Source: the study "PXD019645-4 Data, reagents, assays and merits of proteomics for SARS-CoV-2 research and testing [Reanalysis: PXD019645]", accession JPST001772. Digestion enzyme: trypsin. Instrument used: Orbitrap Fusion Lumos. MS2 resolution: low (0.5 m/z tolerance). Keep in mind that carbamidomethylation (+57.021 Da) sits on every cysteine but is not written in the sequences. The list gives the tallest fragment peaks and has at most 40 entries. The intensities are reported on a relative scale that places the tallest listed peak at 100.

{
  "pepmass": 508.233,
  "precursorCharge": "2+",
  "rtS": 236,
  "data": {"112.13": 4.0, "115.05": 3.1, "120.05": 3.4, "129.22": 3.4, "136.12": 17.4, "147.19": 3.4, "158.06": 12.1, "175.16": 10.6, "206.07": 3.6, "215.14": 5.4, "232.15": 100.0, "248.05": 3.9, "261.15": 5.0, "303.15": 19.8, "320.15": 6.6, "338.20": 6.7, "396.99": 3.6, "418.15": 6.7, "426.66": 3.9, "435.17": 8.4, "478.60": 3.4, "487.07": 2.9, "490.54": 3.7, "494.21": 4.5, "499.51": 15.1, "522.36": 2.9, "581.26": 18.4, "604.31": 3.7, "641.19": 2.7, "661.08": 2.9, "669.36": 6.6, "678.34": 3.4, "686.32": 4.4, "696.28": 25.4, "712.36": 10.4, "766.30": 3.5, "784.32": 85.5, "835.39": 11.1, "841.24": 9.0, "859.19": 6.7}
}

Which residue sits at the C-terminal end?
Arginine, symbol R.

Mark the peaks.
mz,ion
175.16,y1
232.15,y2
581.26,y5
696.28,y6
426.66,y7++
320.15,b2
435.17,b3
522.36,b4
669.36,b5
784.32,b6
841.24,b7
158.06,y1-NH3
215.14,y2-NH3
678.34,y6-H2O
835.39,y7-NH3
303.15,b2-NH3
418.15,b3-NH3
766.30,b6-H2O
499.51,precursor-H2O++
120.05,F immonium

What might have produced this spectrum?
1. YRDSFDGR (secure)

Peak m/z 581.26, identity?
Ion y5 is the peak at m/z 581.26: the last 5 residues (SFDGR), charge 1+.

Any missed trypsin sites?
Yes; the enzyme missed 1, after R2.

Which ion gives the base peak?
m/z 232.15 = y2; the last 2 residues (GR), charge 1+.